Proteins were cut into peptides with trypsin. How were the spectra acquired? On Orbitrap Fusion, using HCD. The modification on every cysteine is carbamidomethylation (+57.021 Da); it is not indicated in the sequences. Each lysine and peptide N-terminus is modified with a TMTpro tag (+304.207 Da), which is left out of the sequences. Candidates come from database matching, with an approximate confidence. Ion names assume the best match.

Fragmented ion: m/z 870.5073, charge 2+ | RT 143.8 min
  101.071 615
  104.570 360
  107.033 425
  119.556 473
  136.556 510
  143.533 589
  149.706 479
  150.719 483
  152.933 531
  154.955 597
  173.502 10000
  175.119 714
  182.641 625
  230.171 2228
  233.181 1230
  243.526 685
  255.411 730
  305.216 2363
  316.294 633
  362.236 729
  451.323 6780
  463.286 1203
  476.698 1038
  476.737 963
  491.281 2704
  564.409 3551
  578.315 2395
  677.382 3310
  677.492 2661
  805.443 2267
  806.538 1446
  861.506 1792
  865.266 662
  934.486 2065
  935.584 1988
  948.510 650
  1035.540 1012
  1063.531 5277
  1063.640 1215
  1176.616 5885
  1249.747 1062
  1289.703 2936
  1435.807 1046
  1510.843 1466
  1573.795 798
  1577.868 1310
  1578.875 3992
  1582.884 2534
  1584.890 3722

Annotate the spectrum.
101.071 = Imm-Q, 305.216 = intact tag, 362.236 = b1, 451.323 = y1, 463.286 = a2, 491.281 = b2, 564.409 = y2, 578.315 = b3, 677.382 = b4, 677.492 = y3, 805.443 = b5, 806.538 = y4, 861.506 = p-H2O^2, 934.486 = b6, 935.584 = y5, 1035.540 = a7, 1063.531 = b7, 1063.640 = y6, 1176.616 = b8, 1249.747 = y8, 1289.703 = b9

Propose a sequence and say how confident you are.
GESVQEELLK 99%

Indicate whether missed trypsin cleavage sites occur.
No.

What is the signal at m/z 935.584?
m/z 935.584 is assigned as y5, that is, the last 5 residues (EELLK), charge 1+.

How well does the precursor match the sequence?
theoretical_mz=870.5054; error=+2.2 ppm.